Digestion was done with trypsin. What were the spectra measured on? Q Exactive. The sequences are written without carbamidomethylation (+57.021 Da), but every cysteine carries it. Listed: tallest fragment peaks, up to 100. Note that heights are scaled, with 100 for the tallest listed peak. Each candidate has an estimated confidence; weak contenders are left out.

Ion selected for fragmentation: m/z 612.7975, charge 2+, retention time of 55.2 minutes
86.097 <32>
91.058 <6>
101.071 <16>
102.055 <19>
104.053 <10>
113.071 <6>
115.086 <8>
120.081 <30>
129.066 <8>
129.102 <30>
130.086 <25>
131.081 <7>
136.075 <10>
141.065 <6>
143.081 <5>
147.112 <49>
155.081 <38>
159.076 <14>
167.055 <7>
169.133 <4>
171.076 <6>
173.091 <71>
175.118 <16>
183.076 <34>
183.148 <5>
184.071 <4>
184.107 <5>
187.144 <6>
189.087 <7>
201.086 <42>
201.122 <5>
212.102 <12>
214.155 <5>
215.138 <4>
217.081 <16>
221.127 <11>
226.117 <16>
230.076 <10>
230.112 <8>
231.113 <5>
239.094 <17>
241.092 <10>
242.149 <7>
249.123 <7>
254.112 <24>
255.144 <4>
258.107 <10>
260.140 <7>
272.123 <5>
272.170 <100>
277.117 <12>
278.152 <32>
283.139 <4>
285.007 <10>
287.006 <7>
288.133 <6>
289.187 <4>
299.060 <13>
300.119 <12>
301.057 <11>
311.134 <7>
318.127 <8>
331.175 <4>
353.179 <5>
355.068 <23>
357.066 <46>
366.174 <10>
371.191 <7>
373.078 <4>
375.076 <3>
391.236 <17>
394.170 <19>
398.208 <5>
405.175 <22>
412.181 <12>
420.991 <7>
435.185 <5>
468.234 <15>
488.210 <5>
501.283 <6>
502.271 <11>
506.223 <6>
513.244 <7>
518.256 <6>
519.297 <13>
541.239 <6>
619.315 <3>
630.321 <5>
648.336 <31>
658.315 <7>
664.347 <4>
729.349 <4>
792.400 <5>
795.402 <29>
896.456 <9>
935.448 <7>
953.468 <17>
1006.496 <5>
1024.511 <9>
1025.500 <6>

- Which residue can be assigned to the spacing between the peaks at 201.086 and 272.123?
  The interval measures 71.037 and matches alanine (A), residue mass 71.037.

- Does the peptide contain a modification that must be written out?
  Negative.

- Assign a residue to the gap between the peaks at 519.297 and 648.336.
  The distance between the peaks is 129.039, which fits the residue mass of glutamate (E), 129.043.

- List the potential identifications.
  EAAGTFEQLMK, probability 99%

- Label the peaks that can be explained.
  86.097 (imm. L/I), 101.071 (imm. Q), 102.055 (a1), 104.053 (imm. M), 115.086 (AA-CO internal), 120.081 (imm. F), 129.066 (AG internal), 129.102 (y1-H2O), 130.086 (y1-NH3), 131.081 (GT-CO internal), 141.065 (GT-H2O internal), 143.081 (AA internal), 147.112 (y1), 159.076 (GT internal), 173.091 (a2), 183.076 (b2-H2O), 201.086 (b2), 212.102 (AGT-H2O internal), 214.155 (QL-CO internal), 221.127 (TF-CO internal), 230.112 (AGT internal), 231.113 (TF-H2O internal), 242.149 (QL internal), 249.123 (TF internal), 254.112 (b3-H2O), 258.107 (EQ internal), 260.140 (y2-H2O), 272.123 (b3), 277.117 (FE internal), 278.152 (y2), 311.134 (b4-H2O), 353.179 (EQL-H2O internal), 371.191 (EQL internal), 391.236 (y3), 398.208 (y6++), 405.175 (FEQ internal), 412.181 (b5-H2O), 435.185 (GTFE internal), 468.234 (y8-H2O++), 501.283 (y4-H2O), 502.271 (y4-NH3), 506.223 (TFEQ internal), 518.256 (FEQL internal), 519.297 (y4), 630.321 (y5-H2O), 648.336 (y5), 795.402 (y6), 896.456 (y7), 953.468 (y8), 1006.496 (y9-H2O), 1024.511 (y9)

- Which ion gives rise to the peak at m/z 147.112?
  The annotation at m/z 147.112 is y1, which stands for the last residue (K), charge 1+.

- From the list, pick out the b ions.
  b2 and b3.

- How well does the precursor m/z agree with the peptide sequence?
  The deviation from the calculated m/z of 612.8001 is -4.2 ppm.

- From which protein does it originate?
  Peptidase M48 domain-containing protein (NITMOv2_1069, A0A0K2G986), residues 235 to 245.